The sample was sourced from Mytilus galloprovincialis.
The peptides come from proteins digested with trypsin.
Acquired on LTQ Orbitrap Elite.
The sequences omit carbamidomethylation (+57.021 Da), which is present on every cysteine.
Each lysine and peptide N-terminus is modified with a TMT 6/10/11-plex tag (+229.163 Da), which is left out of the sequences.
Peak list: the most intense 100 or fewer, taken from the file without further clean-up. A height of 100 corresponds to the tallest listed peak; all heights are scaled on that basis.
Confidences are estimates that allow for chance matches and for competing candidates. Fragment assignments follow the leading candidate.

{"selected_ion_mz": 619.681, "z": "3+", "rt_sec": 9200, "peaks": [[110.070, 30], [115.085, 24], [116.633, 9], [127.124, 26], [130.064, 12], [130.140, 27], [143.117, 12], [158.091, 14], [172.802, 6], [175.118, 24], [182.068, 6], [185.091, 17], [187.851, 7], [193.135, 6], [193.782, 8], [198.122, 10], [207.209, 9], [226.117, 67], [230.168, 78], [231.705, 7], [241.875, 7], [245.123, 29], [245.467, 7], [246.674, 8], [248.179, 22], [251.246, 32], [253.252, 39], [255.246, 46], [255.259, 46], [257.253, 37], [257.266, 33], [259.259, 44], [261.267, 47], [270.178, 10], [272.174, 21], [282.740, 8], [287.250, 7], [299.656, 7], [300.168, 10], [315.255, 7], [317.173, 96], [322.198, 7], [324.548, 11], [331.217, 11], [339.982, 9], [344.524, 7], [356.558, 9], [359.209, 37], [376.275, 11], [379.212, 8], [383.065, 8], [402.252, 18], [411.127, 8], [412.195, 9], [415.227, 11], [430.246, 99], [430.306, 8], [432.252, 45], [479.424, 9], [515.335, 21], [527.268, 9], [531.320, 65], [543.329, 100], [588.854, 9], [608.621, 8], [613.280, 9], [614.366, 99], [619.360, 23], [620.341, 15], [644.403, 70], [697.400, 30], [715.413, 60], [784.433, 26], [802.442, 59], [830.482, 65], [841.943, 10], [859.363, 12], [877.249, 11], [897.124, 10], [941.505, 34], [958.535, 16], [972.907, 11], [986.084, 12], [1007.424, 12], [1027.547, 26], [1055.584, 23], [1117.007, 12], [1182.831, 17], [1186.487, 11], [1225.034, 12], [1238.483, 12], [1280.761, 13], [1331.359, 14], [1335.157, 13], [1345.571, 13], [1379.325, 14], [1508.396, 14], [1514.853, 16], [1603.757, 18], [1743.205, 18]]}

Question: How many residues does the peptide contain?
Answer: Its length is 15 residues.

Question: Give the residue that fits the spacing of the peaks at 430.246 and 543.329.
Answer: The match is leucine or isoleucine (L/I): gap 113.083, residue mass 113.084.

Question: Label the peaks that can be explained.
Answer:
127.124 reporter
130.140 reporter
158.091 y1-NH3
175.118 y1
185.091 internal-SP
198.122 internal-PQ-CO
226.117 internal-PQ
230.168 whole tag
245.123 y2-NH3
270.178 internal-LVG
272.174 internal-WL-CO
300.168 internal-WL
331.217 a1
359.209 b1
402.252 a2
412.195 internal-PQW
415.227 y4-NH3
430.246 b2
432.252 y4
515.335 a3
531.320 y5
543.329 b3
614.366 b4
644.403 y6
697.400 b5-H2O
715.413 b5
784.433 b6-H2O
802.442 b6
830.482 y7
941.505 y8-NH3
958.535 y8
1027.547 b8
1055.584 y9

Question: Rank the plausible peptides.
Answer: EALATSPQWLVGLSR (secure, 99%)

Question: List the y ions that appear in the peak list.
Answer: y1, y4, y5, y6, y7, y8 and y9.

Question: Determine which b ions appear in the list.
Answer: b1, b2, b3, b4, b5, b6 and b8.

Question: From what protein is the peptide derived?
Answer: Cytochrome b-c1 complex subunit 7 (MGAL_10B088253, A0A8B6FTK6), residues 51 to 65.

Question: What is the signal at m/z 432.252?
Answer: The identity of the m/z 432.252 peak is y4: the last 4 residues (GLSR), charge 1+.